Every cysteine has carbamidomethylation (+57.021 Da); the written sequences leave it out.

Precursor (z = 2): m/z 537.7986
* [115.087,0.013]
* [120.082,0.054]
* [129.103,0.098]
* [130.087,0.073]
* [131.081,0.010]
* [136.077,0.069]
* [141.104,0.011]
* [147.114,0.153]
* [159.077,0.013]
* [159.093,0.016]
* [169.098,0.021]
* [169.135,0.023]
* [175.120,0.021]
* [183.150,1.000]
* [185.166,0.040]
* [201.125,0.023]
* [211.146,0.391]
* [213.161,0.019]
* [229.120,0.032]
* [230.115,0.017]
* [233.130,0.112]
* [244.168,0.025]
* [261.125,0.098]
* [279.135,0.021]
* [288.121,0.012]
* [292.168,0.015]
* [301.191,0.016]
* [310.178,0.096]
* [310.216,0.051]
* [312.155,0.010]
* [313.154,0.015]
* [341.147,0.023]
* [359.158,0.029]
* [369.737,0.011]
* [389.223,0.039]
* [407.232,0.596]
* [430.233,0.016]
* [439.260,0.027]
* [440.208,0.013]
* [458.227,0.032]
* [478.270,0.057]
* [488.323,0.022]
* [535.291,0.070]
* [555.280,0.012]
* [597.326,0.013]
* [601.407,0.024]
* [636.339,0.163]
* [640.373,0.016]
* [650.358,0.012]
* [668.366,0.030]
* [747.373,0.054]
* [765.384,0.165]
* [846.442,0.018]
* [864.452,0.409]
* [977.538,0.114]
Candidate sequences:
* PIVETGAPYK [firm]
Modifications: none
Elemental formula: C50H79N11O15
Share of listed intensity explained: 92%
Bond coverage: 9 of 9
Organism: Bombyx mori
Neutral mass: 1073.583 Da
Termini: one end was not made by the enzyme
Residues whose order the peaks leave open: none
Explained peaks: 147.114 y1; 310.178 y2; 407.232 y3; 478.270 y4; 535.291 y5; 636.339 y6; 765.384 y7; 864.452 y8; 977.538 y9; 211.146 b2; 310.216 b3; 439.260 b4; 597.326 b6; 668.366 b7; 129.103 y1-H2O; 130.087 y1-NH3; 292.168 y2-H2O; 389.223 y3-H2O; 747.373 y7-H2O; 846.442 y8-H2O; 650.358 b7-H2O; 183.150 a2; 640.373 a7; 131.081 int TG-CO; 141.104 int AP-CO; 159.077 int TG; 169.098 int AP; 185.166 int IV-CO; 201.125 int VE-CO; 213.161 int IV; 229.120 int VE; 230.115 int TGA; 233.130 int PY-CO; 261.125 int PY; 288.121 int ETG; 359.158 int ETGA; 136.077 Imm-Y

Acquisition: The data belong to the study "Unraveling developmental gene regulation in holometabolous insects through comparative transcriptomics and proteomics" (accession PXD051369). The biological source of the sample is Bombyx mori. Sample conditions: material: whole animal; time: egg, freshly laid (white); stage: egg. enzyme=trypsin. Tandem mass spectra were obtained on Orbitrap Exploris 480 by means of HCD fragmentation.